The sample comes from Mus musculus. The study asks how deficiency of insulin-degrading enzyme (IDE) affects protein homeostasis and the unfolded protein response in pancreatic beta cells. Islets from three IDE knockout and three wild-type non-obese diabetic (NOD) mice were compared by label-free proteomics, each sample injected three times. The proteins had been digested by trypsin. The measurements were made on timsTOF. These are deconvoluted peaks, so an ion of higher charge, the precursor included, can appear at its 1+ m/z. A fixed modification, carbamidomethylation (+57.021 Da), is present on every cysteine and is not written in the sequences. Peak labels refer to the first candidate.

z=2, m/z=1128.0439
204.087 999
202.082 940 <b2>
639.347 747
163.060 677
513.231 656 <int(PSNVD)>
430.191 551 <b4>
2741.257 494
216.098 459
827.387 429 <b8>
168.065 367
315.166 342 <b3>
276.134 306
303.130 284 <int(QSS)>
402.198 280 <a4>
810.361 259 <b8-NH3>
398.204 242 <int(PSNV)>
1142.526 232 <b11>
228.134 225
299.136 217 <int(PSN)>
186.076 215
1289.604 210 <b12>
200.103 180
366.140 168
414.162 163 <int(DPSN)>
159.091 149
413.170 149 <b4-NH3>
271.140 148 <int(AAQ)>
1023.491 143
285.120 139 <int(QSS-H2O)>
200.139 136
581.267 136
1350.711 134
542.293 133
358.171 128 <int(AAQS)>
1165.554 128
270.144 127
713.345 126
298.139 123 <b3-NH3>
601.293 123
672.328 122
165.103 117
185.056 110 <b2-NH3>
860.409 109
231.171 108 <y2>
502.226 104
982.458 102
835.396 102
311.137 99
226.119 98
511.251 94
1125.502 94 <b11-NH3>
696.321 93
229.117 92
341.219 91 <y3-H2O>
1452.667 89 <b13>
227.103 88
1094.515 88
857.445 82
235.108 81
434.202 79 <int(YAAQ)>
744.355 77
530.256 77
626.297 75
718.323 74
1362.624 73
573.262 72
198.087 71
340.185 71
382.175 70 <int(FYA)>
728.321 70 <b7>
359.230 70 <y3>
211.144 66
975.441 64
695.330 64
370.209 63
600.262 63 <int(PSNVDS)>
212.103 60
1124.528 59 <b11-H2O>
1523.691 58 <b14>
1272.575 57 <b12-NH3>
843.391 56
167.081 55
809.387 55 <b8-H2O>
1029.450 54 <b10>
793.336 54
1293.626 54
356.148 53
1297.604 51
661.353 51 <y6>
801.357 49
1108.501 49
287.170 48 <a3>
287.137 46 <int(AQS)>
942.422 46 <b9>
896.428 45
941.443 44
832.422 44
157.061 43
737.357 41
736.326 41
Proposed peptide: SNLDPSNVDSLFYAAQSSQVL
Confidence: 99%
PTMs: none; Molecular formula: C98H151N25O36; Monoisotopic mass: 2254.0754 Da; Error: -0.9 ppm; Bonds covered: 14 of 20; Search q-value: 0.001; Source protein: Dolichyl-diphosphooligosaccharide--protein glycosyltransferase subunit 2 (Rpn2, Q9DBG6); Species: Mus musculus; Neutral mass: 2254.073 Da; Order not shown by the fragments: S1-N2, P5-N7, Q16-S18, V20-L21